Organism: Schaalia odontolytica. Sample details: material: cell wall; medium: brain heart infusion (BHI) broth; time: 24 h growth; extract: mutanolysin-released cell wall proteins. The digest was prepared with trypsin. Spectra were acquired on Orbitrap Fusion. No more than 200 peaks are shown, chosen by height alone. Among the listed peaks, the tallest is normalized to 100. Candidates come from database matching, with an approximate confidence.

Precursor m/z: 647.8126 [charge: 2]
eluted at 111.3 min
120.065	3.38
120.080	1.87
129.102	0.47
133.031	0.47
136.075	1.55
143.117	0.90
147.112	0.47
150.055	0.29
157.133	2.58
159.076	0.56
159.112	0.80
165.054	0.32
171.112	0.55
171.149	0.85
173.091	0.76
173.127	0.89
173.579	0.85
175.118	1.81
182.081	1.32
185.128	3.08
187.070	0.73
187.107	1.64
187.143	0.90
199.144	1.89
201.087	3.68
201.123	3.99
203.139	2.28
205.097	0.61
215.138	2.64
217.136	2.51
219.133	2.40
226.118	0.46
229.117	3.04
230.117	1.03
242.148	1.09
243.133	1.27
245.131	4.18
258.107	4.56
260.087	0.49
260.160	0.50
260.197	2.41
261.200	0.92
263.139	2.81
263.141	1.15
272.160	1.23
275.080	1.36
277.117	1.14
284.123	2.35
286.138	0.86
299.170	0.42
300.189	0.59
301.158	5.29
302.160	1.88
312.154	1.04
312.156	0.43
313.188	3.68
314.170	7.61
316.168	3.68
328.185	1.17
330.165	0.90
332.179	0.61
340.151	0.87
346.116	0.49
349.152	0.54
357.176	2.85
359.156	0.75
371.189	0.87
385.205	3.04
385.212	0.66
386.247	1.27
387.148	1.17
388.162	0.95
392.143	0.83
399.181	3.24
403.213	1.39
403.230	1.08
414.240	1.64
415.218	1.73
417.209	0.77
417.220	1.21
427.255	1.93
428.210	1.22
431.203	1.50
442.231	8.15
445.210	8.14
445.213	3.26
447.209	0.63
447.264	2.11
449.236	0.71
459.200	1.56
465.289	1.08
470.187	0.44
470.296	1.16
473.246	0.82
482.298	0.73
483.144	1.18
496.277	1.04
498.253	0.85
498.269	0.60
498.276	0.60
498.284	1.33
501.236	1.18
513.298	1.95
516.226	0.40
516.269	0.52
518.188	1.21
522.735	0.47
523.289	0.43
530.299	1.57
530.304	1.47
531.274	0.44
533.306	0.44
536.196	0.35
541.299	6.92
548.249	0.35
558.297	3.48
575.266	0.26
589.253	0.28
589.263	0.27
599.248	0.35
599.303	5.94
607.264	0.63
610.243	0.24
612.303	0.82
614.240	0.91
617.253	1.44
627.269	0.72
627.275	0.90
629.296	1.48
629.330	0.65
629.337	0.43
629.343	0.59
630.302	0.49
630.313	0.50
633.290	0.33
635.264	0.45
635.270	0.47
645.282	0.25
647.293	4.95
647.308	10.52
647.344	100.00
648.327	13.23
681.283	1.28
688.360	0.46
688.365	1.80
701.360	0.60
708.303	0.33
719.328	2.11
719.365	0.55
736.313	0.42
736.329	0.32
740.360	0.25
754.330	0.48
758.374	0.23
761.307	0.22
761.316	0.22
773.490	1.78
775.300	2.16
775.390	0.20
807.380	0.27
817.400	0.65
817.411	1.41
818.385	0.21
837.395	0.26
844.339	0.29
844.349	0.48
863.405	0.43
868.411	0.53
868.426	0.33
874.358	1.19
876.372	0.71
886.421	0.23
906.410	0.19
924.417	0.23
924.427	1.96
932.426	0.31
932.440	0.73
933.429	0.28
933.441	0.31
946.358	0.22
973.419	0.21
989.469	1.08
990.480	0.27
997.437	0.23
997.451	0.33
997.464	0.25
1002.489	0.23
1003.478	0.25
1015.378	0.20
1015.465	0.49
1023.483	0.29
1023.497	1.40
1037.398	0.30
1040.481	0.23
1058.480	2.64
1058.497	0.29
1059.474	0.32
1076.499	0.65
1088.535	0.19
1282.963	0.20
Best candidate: AIQEVFEDGSVT
Confidence: confident
Modified residues: none; Molecular formula: C56H87N13O22; Calculated monoisotopic mass: 1293.6089 Da; Cleavages seen: 10 of 11; From protein: Ribose-phosphate pyrophosphokinase (prs, A0A0V8RSJ5); Location: 308-319; Species: Schaalia odontolytica; Specificity: one end was not made by the enzyme; Residues the ladder does not order: A1-I2
Marked peaks:
y1 120.065
y2 219.133
y6 607.264
y7 754.330
b2 185.128
b3 313.188
b4 442.231
b5 541.299
b6 688.365
b7 817.411
b8 932.440
b9 989.469
b10 1076.499
y2-H2O 201.123
y6-H2O 589.253
y7-H2O 736.313
b5-H2O 523.289
b10-H2O 1058.480
a2 157.133
int DGS 260.087
int QEV 357.176
int DGSV 359.156
int FED 392.143
immonium F 120.080
b8 13C 933.441
b9 13C 990.480
b10-H2O 13C 1059.474